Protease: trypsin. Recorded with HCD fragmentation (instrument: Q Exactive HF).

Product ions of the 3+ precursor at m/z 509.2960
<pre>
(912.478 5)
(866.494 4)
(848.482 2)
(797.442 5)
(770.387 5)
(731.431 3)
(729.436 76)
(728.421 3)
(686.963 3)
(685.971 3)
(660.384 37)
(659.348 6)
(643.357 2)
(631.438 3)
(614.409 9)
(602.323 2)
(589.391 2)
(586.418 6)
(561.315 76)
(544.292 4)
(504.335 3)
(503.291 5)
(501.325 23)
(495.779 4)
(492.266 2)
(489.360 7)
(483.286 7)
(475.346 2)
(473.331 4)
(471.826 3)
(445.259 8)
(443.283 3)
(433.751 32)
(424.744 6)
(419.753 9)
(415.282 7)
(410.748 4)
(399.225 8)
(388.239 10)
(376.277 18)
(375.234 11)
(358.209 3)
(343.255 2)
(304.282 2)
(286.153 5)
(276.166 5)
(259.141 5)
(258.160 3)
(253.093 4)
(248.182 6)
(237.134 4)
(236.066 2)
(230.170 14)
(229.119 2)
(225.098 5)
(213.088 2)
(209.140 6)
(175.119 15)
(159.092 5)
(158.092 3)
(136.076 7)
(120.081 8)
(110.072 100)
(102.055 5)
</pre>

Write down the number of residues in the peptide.
11 residues in total.

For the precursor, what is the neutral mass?
1524.866 Da, which is the difference m/z − 1.00728 multiplied by 3.

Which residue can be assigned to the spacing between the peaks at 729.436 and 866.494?
The separation is 137.058, consistent with histidine (H) at residue mass 137.059.

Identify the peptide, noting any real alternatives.
(+229.16)-SALLDHVWVTR
Conf.: 0.99

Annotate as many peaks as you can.
175.119 (y1); 276.166 (y2); 375.234 (y3); 561.315 (y4); 660.384 (y5); 797.442 (y6); 399.225 (y6(2+)); 912.478 (y7); 388.239 (b2); 501.325 (b3); 614.409 (b4); 729.436 (b5); 866.494 (b6); 433.751 (b6(2+)); 483.286 (b7(2+)); 158.092 (y1-17); 259.141 (y2-17); 358.209 (y3-17); 544.292 (y4-17); 643.357 (y5-17); 848.482 (b6-18); 424.744 (b6-18(2+)); 473.331 (a3); 503.291 (precursor-18(3+)); 209.140 (internal HV-28); 225.098 (internal DH-28); 229.119 (internal LD); 237.134 (internal HV); 253.093 (internal DH); 258.160 (internal VW-28); 286.153 (internal VW); 110.072 (Imm-H); 159.092 (Imm-W); 230.170 (tag ion)

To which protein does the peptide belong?
PPFIA binding protein 2 (Ppfibp2, A0A8I5ZVX1), residues 699 to 709 (not unique: other genes encoding it, 1).

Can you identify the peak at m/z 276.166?
The annotation at m/z 276.166 is y2, which stands for the last 2 residues (TR), charge 1+.

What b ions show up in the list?
b2, b3, b4, b5, b6 and b7.